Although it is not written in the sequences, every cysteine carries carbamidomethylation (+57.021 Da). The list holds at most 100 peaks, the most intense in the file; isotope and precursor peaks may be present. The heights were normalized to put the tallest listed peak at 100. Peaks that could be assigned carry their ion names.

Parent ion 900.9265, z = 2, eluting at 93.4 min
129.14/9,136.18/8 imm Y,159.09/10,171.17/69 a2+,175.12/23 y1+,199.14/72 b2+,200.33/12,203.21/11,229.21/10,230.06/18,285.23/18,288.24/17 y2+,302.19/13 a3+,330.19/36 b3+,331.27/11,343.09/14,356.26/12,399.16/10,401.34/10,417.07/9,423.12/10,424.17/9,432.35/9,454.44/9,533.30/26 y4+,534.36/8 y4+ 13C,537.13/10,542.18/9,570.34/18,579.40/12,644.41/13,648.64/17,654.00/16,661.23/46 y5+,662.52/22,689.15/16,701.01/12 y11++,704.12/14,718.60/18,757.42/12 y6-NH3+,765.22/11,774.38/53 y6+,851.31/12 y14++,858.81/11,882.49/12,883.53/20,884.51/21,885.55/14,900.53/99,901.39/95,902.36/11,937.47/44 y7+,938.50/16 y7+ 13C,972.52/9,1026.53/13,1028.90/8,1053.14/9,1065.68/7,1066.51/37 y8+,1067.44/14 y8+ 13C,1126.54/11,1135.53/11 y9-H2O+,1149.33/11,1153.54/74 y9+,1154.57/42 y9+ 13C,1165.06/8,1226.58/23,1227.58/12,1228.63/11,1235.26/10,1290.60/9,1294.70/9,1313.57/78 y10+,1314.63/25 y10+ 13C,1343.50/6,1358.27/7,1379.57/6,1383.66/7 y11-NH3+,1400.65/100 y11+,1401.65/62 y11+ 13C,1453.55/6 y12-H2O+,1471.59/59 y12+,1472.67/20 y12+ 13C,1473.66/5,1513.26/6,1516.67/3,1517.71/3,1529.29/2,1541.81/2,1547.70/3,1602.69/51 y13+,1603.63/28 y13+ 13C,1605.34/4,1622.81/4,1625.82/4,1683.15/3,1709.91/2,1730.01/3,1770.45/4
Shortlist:
1) VVMASCSEYIQNMLR [secure]
Modified residues: only the fixed ones | Formula: C75H125N21O24S3 | Precursor mass error: +0.9 ppm | Matched intensity: 56% | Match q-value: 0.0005 | From protein: Kelch-like protein 31 (klhl31, Q6Q7X9) | Neutral mass: 1799.838 Da

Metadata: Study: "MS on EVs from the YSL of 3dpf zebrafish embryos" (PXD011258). In terms of species, the sample is from Danio rerio. Sample conditions: material: extracellular vesicles. Proteolytic enzyme: trypsin. Run on LTQ Orbitrap, fragmented with HCD. Fragment m/z values are accurate only to about 0.5.